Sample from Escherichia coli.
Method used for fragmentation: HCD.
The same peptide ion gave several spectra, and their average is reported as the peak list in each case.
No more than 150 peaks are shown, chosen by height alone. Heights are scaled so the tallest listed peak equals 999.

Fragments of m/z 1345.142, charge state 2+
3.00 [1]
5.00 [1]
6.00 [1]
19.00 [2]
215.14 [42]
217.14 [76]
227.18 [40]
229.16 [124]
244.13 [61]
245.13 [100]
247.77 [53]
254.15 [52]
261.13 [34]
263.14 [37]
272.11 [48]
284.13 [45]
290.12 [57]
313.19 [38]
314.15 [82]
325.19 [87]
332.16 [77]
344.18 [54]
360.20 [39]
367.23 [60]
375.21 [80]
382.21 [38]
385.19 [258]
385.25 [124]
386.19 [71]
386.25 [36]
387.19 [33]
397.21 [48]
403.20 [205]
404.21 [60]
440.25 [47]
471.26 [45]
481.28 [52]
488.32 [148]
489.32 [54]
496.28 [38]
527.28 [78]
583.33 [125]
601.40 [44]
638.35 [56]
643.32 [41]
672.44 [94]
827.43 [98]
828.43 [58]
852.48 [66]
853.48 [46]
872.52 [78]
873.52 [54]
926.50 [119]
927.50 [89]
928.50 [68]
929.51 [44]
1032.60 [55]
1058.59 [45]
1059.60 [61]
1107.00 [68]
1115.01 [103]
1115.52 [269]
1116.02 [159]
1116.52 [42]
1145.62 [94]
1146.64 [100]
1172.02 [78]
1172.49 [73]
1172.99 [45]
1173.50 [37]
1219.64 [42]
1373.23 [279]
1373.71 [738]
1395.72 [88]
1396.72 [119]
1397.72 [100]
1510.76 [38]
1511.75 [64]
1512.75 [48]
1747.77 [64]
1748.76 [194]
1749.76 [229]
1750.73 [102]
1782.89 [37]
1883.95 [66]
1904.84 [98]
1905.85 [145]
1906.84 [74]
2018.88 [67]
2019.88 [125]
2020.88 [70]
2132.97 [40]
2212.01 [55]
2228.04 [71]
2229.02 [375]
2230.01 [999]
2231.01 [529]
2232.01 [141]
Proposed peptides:
  LMSAIPLNGVC(ph)DSYSWAEAISLLR (0.90)
Elemental formula: C116H186N29O38PS2; Theoretical neutral mass: 2688.2693 Da; Bonds covered: 10 of 23; From protein: Uridylate kinase (pyrH, P0A7E9); Protein positions: 104-127; Species: Escherichia coli
Marked peaks:
488.32,y4
601.40,y5
672.44,y6
872.52,y8
1145.62,y10
1395.72,y12
1510.76,y13
245.13,b2
332.16,b3
403.20,b4
314.15,b3-18
385.19,b4-18
217.14,a2
375.21,a4
386.19,b4-18 M+1
387.19,b4-18 M+2
404.21,b4 M+1
489.32,y4 M+1
873.52,y8 M+1
1146.64,y10 M+1
1396.72,y12 M+1
1397.72,y12 M+2
1511.75,y13 M+1
1512.75,y13 M+2